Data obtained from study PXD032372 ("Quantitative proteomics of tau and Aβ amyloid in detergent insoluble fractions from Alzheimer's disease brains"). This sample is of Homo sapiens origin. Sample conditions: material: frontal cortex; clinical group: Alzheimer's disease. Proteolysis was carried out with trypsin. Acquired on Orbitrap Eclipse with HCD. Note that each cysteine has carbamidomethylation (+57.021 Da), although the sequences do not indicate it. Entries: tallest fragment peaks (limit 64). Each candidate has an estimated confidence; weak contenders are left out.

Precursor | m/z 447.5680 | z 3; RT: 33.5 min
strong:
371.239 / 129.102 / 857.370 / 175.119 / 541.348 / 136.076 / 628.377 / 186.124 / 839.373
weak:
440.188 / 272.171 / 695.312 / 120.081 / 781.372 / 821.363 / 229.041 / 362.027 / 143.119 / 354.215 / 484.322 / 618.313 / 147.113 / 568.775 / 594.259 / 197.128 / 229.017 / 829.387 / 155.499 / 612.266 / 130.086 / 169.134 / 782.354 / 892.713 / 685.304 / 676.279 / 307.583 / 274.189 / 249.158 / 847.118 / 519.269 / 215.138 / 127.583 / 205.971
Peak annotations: y1+ +R at 175.119, y2+ +V at 274.189, y3+ +P at 371.239, y3++ at 186.124, y4+ +I at 484.322, y5+ +G at 541.348, y6+ +S at 628.377, b6+ at 612.266, b9+ +TSG at 857.370, y3-NH3+ at 354.215, b4-H2O+ at 440.188, b6-H2O+ at 594.259, b7-H2O+ at 695.312, b8-H2O+ at 782.354, b9-H2O+ at 839.373, internal-PV-CO at 169.134, internal-PV at 197.128
Peptide matches:
- EDRGPGTSGIPVR (prob. 99%)
Mods: none | Formula: C55H93N19O20 | Theoretical neutral mass: 1339.6844 Da | Mass error: -1.7 ppm | Bonds covered: 7 of 12 | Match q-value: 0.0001 | Taxon: Homo sapiens | Measured neutral mass: 1339.682 Da | Order taken from the database: E1-G6